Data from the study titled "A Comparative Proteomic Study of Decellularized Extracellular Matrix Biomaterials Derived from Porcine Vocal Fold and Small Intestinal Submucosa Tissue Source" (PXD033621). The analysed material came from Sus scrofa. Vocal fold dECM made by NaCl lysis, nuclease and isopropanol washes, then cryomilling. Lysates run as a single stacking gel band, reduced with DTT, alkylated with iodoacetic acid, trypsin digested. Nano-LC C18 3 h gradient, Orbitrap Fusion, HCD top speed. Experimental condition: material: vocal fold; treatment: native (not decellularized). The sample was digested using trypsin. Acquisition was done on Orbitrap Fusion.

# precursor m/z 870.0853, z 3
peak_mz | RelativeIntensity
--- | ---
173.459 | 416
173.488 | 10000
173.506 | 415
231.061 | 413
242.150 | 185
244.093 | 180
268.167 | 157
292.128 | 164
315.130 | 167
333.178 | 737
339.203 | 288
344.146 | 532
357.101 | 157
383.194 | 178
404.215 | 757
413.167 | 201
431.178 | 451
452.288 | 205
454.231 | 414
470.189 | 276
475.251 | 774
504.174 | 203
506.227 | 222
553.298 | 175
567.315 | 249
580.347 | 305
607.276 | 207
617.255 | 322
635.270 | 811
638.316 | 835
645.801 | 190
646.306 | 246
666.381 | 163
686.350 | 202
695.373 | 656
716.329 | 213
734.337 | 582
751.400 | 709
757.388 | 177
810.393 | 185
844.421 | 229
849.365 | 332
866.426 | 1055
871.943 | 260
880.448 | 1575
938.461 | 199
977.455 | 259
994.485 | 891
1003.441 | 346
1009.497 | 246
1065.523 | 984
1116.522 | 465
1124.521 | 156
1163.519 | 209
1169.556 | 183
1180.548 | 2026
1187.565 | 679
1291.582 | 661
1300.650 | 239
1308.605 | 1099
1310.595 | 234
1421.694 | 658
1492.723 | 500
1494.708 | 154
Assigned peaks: 333.178 y3, 404.215 y4, 475.251 y5, 638.316 y6, 751.400 y7, 866.426 y8, 994.485 y9, 1065.523 y10, 1180.548 y11, 1308.605 y12, 1421.694 y13, 1492.723 y14, 880.448 y17 2+, 231.061 b2, 344.146 b3, 431.178 b4, 635.270 b6, 734.337 b7, 849.365 b8, 1003.441 b10, 1116.522 b11, 1187.565 b12, 1300.650 b13, 977.455 y9-NH3, 1163.519 y11-NH3, 1291.582 y12-NH3, 645.801 y12-H2O 2+, 871.943 y17-NH3 2+, 413.167 b4-H2O, 470.189 b5-H2O, 617.255 b6-H2O, 716.329 b7-H2O, 1169.556 b12-H2O, 607.276 a6, 242.150 int LQ, 244.093 int QD, 268.167 int PGL, 292.128 int SGF, 315.130 int QDA, 339.203 int PGLA, 383.194 int DPGL, 452.288 int PGLAL, 580.347 int PGLALQ, 646.306 y12-H2O 2+ 13C
Best hit: DDLSGFVDPGLALQDAQDLYAAGEK - almost certain
Elemental formula: C114H174N28O42
Calculated monoisotopic mass: 2607.2340 Da
Matched intensity: 60%
Observed mass: 2607.234 Da
Residues whose order the peaks leave open: G5-F6, P9-G10, G23-K25